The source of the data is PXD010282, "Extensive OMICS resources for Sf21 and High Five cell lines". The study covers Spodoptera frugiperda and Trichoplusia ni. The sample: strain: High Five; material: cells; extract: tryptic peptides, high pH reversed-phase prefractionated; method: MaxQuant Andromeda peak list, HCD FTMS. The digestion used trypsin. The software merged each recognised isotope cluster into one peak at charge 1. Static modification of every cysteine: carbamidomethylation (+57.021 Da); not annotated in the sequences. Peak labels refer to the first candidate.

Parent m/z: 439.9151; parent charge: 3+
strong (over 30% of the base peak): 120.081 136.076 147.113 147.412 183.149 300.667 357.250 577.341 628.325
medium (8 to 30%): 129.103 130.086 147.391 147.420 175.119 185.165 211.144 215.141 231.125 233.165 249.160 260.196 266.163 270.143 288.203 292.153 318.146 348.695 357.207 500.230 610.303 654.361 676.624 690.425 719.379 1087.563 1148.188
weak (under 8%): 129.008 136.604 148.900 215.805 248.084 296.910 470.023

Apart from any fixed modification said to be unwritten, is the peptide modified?
None.

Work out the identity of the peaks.
y1 147.113, y2 260.196, y3 357.250, y5 577.341, y6 690.425, b2 266.163, b5 628.325, y1-H2O 129.103, y1-NH3 130.086, b5-H2O 610.303, PI-CO internal 183.149, PI internal 211.144, GYP internal 318.146, HSQF internal 500.230, immonium F 120.081, immonium Y 136.076

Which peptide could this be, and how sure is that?
KHSQFIGYPIK
Match confidence: 99%
Other possibilities: none close